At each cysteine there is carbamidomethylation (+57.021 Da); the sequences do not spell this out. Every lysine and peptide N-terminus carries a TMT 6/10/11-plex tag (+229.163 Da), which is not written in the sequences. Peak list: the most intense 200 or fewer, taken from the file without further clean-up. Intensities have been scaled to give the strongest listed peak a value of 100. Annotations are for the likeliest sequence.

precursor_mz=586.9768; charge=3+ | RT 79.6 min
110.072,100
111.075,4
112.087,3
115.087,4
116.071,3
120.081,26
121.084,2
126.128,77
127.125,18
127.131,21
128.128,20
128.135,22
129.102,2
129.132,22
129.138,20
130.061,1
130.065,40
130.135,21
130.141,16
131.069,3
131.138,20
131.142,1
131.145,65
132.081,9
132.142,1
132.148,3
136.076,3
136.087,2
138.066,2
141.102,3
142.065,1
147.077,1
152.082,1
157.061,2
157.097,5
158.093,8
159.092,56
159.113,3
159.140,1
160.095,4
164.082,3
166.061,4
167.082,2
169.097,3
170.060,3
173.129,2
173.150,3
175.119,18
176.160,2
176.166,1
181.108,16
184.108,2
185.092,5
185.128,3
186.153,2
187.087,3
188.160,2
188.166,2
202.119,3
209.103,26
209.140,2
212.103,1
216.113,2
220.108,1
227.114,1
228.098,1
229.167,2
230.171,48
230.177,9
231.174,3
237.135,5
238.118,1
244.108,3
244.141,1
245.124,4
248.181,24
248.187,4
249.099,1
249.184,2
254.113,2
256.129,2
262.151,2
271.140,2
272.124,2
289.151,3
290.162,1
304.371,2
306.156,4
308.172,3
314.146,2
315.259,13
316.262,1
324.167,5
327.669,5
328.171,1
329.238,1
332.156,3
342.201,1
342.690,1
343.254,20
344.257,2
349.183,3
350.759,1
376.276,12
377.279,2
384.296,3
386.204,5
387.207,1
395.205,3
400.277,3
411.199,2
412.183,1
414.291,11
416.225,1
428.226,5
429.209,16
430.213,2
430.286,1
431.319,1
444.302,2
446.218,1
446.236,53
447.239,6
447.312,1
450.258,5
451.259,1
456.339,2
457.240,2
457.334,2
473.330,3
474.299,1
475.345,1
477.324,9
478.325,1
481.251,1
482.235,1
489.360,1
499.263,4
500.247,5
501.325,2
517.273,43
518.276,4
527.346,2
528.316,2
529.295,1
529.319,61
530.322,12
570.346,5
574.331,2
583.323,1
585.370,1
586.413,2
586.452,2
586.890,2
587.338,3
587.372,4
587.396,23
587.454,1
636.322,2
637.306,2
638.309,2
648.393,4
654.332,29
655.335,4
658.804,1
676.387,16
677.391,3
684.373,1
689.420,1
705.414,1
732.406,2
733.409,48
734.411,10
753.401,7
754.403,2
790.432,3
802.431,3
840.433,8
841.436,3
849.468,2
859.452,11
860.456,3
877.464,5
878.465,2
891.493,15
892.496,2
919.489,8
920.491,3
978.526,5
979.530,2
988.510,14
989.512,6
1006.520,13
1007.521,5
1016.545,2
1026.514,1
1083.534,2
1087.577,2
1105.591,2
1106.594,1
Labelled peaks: y1 (175.12), y2 (262.15), y3 (349.18), y4 (446.24), y5 (517.27), y6 (654.33), y6²⁺ (327.67), y7 (753.40), y8 (840.43), y9 (1026.51), y10 (1083.53), b1 (343.25), b2 (414.29), b3 (529.32), b4 (676.39), b5 (733.41), b6 (919.49), b7 (1006.52), b8 (1105.59), y1-NH3 (158.09), y2-H2O (244.14), y2-NH3 (245.12), y3-NH3 (332.16), y4-H2O (428.23), y4-NH3 (429.21), y5-H2O (499.26), y5-NH3 (500.25), y6-H2O (636.32), y6-NH3 (637.31), b7-H2O (988.51), b8-H2O (1087.58), a1 (315.26), a3 (501.33), a4 (648.39), a5 (705.41), a6 (891.49), a7 (978.53), internal AP-CO (141.10), internal PS-CO (157.10), internal PS-H2O (167.08), internal AP (169.10), internal HA-CO (181.11), internal PS (185.09), internal HA (209.10), internal VH-CO (209.14), internal GW-CO (216.11), internal VH (237.14), internal APS-H2O (238.12), internal GW (244.11), internal PSS-H2O (254.11), internal APS (256.13), internal PSS (272.12), internal HAP (306.16), internal VHA (308.17), internal SVH (324.17), internal SVHA (395.21), immonium H (110.07), immonium R-NH3 (112.09), immonium F (120.08), immonium W (159.09), tag ion (230.17), tag reporter (126.13), tag reporter (127.13), tag reporter (127.13), tag reporter (128.13), tag reporter (128.14), tag reporter (129.13), tag reporter (129.14), tag reporter (130.14), tag reporter (130.14), tag reporter (131.14), tag reporter (131.14), tag reporter (131.15), immonium H M+1 (111.08), immonium F M+1 (121.08), tag reporter M+1 (132.15), immonium W M+1 (160.10), tag ion M+1 (231.17), a1 M+1 (316.26), y6²⁺ M+1 (328.17), b1 M+1 (344.26), y4-NH3 M+1 (430.21), y4 M+1 (447.24), y5 M+1 (518.28), b3 M+1 (530.32), y6-NH3 M+1 (638.31), y6 M+1 (655.34), b4 M+1 (677.39), b5 M+1 (734.41), y7 M+1 (754.40), y8 M+1 (841.44), a6 M+1 (892.50), b6 M+1 (920.49), a7 M+1 (979.53), b7-H2O M+1 (989.51), b7 M+1 (1007.52), b8 M+1 (1106.59)
Candidates, best first:
- IADFGWSVHAPSSR (confidence 99%)
Elemental formula: C77[13C]4H120N21[15N]O22
Monoisotopic mass: 1757.9052 Da
Intensity explained: 78%
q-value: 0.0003
Source protein: Aurora kinase A (AURKA, O14965)
Residues: 272-285

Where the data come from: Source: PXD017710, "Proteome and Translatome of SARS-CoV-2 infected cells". The sample comes from Homo sapiens. Cleavage enzyme: trypsin. MS/MS on Q Exactive HF, fragmentation by HCD.